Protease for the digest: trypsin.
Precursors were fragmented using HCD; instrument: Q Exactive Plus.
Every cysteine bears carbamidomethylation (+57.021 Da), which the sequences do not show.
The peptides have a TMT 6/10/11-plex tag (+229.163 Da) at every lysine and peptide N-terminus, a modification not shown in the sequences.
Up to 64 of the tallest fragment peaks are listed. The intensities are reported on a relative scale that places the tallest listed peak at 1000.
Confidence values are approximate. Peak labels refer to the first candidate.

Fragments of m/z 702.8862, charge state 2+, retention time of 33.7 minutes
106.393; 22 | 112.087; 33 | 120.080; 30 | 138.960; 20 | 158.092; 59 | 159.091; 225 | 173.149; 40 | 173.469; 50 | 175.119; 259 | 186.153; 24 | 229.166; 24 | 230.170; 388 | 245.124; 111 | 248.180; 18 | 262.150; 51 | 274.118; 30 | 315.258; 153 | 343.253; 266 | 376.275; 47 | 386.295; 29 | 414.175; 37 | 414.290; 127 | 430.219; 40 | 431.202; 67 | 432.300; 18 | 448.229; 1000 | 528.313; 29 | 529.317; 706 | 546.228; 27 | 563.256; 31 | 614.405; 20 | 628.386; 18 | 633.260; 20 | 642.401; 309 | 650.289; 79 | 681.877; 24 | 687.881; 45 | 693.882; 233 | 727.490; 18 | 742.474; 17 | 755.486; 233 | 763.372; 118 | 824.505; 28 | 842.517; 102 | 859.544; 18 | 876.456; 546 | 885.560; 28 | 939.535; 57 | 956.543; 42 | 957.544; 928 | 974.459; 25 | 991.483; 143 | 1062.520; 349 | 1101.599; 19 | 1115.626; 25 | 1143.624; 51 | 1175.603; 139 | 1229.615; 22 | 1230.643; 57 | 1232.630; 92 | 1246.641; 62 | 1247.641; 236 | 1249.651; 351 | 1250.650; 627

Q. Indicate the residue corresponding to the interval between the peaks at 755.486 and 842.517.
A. Gap: 87.031 | Match: serine (S) | Residue mass: 87.032

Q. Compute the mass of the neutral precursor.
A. 1403.758 Da [(m/z − 1.00728) × 2].

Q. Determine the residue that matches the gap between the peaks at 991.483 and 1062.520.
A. Taking the difference yields 71.037, in agreement with alanine (A), residue mass 71.037.

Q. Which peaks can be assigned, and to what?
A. 175.119 = y1, 262.150 = y2, 448.229 = y3, 563.256 = y4, 650.289 = y5, 763.372 = y6, 876.456 = y7, 991.483 = y8, 1062.520 = y9, 343.253 = b1, 414.290 = b2, 529.317 = b3, 642.401 = b4, 755.486 = b5, 842.517 = b6, 957.544 = b7, 1143.624 = b8, 158.092 = y1-NH3, 245.124 = y2-NH3, 430.219 = y3-H2O, 431.202 = y3-NH3, 546.228 = y4-NH3, 633.260 = y5-NH3, 974.459 = y8-NH3, 824.505 = b6-H2O, 939.535 = b7-H2O, 315.258 = a1, 386.295 = a2, 614.405 = a4, 727.490 = a5, 1115.626 = a8, 693.882 = precursor-H2O++, 274.118 = internal WS, 112.087 = imm. R-NH3, 159.091 = imm. W, 230.170 = cleaved tag

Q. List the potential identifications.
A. LADILSDWSR 99%